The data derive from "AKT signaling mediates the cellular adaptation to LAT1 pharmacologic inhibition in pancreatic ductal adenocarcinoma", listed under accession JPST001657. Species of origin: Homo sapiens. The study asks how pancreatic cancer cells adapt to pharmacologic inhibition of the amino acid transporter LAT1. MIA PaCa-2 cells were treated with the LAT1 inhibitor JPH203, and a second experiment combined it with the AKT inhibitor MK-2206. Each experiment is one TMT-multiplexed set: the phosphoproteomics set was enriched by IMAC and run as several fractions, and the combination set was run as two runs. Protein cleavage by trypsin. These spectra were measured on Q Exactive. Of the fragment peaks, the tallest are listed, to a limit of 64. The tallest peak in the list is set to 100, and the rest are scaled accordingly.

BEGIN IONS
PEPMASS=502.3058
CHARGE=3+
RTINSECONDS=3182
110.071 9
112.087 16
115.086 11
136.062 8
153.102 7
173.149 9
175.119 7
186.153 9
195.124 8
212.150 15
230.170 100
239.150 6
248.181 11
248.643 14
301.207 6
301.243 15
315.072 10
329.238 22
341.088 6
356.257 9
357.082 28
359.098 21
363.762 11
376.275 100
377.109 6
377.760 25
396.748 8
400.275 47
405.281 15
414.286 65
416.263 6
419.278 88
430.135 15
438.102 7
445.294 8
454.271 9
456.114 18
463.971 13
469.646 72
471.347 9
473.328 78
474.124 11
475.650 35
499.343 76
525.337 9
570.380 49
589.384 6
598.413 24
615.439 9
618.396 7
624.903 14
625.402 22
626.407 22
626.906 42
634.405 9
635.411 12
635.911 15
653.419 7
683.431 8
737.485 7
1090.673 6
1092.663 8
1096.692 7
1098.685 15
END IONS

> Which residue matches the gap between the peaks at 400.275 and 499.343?
With a residue mass of 99.068, valine (V) matches the gap of 99.068.

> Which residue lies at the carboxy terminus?
That is lysine (K).

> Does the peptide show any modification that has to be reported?
Yes. To report: a TMT 6/10/11-plex tag on the N-terminus, phosphorylation on T6 and a TMT 6/10/11-plex tag on K9.

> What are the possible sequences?
(tmt)-VAVVRT(ph)PPK(tmt)
P(correct): 99%

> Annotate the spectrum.
mz,ion
112.09,R-NH3 immonium
230.17,whole tag
301.24,a1
329.24,b1
376.28,y1
377.76,b5²⁺
400.28,b2
419.28,b6-H3PO4²⁺
469.65,parent-H3PO4³⁺
471.35,a3
473.33,y2
499.34,b3
570.38,y3
598.41,b4
653.42,y4-H3PO4
737.49,b5-NH3

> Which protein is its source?
Microtubule-associated protein tau (MAPT, P10636), residues 543 to 551.

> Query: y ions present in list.
y1, y2 and y3.

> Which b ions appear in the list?
b1, b2, b3, b4 and b5.

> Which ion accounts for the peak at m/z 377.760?
The ion b5²⁺ gives the peak at m/z 377.760; it corresponds to the first 5 residues (VAVVR), charge 2+.